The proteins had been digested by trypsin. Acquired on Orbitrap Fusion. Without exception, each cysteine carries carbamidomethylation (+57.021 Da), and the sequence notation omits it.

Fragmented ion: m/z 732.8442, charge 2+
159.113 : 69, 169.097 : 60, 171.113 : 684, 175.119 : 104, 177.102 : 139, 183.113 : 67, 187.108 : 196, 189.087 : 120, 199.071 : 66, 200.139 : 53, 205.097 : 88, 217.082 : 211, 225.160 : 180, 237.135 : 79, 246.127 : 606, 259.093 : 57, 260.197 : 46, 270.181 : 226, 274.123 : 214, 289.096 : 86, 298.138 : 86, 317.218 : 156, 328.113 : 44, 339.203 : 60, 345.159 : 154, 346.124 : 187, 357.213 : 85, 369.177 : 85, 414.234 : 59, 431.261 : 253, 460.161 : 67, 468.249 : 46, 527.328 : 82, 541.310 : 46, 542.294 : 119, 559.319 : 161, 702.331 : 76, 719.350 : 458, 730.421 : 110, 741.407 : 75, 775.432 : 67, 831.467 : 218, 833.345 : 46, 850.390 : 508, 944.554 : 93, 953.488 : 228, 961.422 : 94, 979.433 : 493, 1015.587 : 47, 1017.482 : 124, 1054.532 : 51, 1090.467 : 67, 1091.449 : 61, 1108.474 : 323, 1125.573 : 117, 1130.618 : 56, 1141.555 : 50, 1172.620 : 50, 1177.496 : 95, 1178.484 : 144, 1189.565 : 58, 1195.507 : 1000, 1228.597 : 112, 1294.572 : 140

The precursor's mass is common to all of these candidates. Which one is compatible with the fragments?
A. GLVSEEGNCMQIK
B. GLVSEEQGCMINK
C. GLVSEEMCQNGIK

C
b and y ions matched in the spectrum: 9 for A, 9 for B and 13 for C.

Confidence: confident, 99%
Peaks accounted for: 159.113: VS-CO internal, 169.097: VS-H2O internal, 171.113: b2, 187.108: VS internal, 189.087: SE-CO internal, 199.071: SE-H2O internal, 217.082: SE internal, 259.093: EE internal, 260.197: y2, 270.181: b3, 289.096: CQ internal, 317.218: y3, 328.113: SEE-H2O internal, 339.203: b4-H2O, 346.124: SEE internal, 357.213: b4, 414.234: y4-NH3, 431.261: y4, 460.161: CQNG internal, 468.249: b5-H2O, 542.294: y5-NH3, 559.319: y5, 719.350: y6, 850.390: y7, 961.422: y8-H2O, 979.433: y8, 1090.467: y9-H2O, 1091.449: y9-NH3, 1108.474: y9, 1177.496: y10-H2O, 1178.484: y10-NH3, 1195.507: y10, 1294.572: y11